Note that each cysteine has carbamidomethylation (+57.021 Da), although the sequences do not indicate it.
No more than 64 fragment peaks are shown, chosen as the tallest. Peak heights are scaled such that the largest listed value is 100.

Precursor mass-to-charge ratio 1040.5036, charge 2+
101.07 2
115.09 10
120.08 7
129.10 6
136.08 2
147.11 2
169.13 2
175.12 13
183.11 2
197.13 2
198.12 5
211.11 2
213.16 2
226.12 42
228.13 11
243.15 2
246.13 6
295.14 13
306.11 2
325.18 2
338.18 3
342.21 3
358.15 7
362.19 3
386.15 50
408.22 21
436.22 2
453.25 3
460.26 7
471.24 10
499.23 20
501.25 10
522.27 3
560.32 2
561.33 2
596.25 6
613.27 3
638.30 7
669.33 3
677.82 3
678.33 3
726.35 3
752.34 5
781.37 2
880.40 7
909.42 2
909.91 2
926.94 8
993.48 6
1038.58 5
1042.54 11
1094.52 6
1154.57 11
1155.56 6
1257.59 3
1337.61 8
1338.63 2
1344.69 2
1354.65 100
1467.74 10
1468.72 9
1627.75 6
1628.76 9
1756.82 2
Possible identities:
1. LNPQCIPYTLQNHYYR (high)
Chemical formula: C94H138N26O26S
Theoretical neutral mass: 2078.9996 Da
Precursor error: -3.4 ppm
Share of listed intensity explained: 69%
Protein match: Poly(A)-specific ribonuclease PARN (PARN, O95453)
Order taken from the database: L1-N2
Peak labels:
175.12	y1
338.18	y2
501.25	y3
638.30	y4
752.34	y5
880.40	y6
993.48	y7
1094.52	y8
1257.59	y9
1354.65	y10
677.82	y10^2
1467.74	y11
1627.75	y12
926.94	y14^2
228.13	b2
325.18	b3
453.25	b4
613.27	b5
726.35	b6
1337.61	y10-17
669.33	y10-17^2
211.11	b2-17
436.22	b4-17
596.25	b5-17
781.37	b13-18^2
198.12	internal PQ-28
226.12	internal PQ
386.15	internal PQC
499.23	internal PQCI
101.07	imm Q
136.08	imm Y
678.33	y10^2 isotope
1628.76	y12 isotope

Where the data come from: Derived from Homo sapiens. Conditions of this sample: run type: fraction series; strain: HCCLM3; material: cells; health: hepatocellular carcinoma; method: Q Exactive, data-dependent LC-MS/MS. Fragmentation technique: HCD.